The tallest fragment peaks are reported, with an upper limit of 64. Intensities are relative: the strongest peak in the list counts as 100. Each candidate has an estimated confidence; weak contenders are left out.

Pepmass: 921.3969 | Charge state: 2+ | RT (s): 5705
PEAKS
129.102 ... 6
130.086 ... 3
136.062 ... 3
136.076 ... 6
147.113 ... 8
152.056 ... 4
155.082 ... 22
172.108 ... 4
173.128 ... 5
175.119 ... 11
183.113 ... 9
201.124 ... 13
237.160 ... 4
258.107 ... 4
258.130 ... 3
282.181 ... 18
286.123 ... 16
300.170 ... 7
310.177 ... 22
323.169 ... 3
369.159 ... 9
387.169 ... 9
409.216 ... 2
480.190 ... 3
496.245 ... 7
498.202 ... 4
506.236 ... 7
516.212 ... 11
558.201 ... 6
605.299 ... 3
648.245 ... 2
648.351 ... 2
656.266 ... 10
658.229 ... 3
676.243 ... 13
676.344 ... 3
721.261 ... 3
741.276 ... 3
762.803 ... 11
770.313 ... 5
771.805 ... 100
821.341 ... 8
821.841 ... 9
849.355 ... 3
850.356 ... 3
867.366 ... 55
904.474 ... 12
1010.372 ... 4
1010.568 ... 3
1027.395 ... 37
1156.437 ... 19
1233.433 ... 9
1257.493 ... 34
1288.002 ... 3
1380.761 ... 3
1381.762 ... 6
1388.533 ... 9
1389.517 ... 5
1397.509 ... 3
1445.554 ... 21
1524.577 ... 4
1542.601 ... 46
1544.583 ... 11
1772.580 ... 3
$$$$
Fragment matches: 129.102 [y1-H2O], 130.086 [y1-NH3], 136.076 [imm Y], 147.113 [y1], 155.082 [internal-PG], 173.128 [a2], 183.113 [b2-H2O], 201.124 [b2], 282.181 [b3-H2O], 286.123 [internal-PGM], 310.177 [y2], 387.169 [internal-PGMT], 496.245 [y4], 516.212 [internal-PGMTE], 558.201 [internal-PNC[Carbamidomethyl]GE], 656.266 [y5], 676.243 [internal-PGMTEC[Carbamidomethyl]], 721.261 [internal-PNC[Carbamidomethyl]GEY], 762.803 [y13-H2O++], 770.313 [y6], 771.805 [y13++], 821.341 [y14++], 821.841 [y14++ iso1], 849.355 [y7-H2O], 867.366 [y7], 1010.372 [y8-NH3], 1027.395 [y8], 1156.437 [y9], 1257.493 [y10], 1388.533 [y11], 1445.554 [y12], 1524.577 [y13-H2O], 1542.601 [y13]
Leading candidate: ISVPGMTEC[Carbamidomethyl]PNC[Carbamidomethyl]GEYK
Confidence: 99%
Modified residues: carbamidomethylation on C9 and carbamidomethylation on C12
Elemental formula: C76H120N20O27S3
Calculated monoisotopic mass: 1840.7794 Da
Bond coverage: 13 of 15
Protein match: Large ribosomal subunit protein bL32 (rpmF, P66209)
Residues: 22-37
Neutral mass: 1840.779 Da
Order not fixed by the main ion series: I1-S2, G13-E14

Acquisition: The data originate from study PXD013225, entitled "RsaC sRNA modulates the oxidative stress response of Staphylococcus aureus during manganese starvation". The sample derives from Staphylococcus aureus. Recorded for this sample: material: cytoplasmic proteins; method: label-free nanoLC-MS/MS. Protease used: trypsin.